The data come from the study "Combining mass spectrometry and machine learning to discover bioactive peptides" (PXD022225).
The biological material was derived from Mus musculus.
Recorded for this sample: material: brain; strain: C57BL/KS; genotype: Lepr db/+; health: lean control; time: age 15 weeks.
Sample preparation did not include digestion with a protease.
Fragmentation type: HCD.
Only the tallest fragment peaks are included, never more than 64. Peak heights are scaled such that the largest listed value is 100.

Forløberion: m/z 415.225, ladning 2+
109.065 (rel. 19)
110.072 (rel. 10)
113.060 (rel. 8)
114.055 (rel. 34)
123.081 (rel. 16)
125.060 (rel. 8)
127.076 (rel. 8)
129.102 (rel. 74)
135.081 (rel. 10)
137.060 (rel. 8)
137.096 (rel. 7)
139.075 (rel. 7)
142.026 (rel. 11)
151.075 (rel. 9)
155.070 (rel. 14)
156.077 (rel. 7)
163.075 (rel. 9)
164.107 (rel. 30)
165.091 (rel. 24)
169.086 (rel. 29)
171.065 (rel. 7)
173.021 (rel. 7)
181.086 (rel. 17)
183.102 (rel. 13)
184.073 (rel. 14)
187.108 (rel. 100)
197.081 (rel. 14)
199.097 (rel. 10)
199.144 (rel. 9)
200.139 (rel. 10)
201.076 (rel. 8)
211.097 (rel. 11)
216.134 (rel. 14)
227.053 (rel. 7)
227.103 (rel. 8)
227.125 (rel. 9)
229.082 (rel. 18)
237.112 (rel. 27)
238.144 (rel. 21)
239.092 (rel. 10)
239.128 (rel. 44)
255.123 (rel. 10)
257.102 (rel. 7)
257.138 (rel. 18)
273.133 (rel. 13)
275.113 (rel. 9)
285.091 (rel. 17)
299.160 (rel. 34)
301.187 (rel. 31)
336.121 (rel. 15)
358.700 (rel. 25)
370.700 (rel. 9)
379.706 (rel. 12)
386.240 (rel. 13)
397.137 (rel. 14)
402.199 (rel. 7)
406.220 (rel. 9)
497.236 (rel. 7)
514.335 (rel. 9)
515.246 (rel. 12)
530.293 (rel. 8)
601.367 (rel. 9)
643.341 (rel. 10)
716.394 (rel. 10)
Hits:
1. [Acetyl]-ADSKAKPA	0.99
Chemical formula: C35H60N10O13
Theoretical neutral mass: 828.4341 Da
Matched intensity: 30%
Cleavages seen: 7 of 7
From protein: Tubulin polymerization-promoting protein (Tppp, Q7TQD2)
Position in protein: 2-9
Protein's organism: Mus musculus
Neutral mass: 828.435 Da
Interpreted peaks: 187.108 (y2); 386.240 (y4); 514.335 (y5); 601.367 (y6); 301.187 (y6++); 716.394 (y7); 358.700 (y7++); 114.055 (b1); 229.082 (b2); 515.246 (b5); 643.341 (b6); 370.700 (b7++); 497.236 (b5-H2O); 406.220 (parent-H2O++); 402.199 (int(DSKA))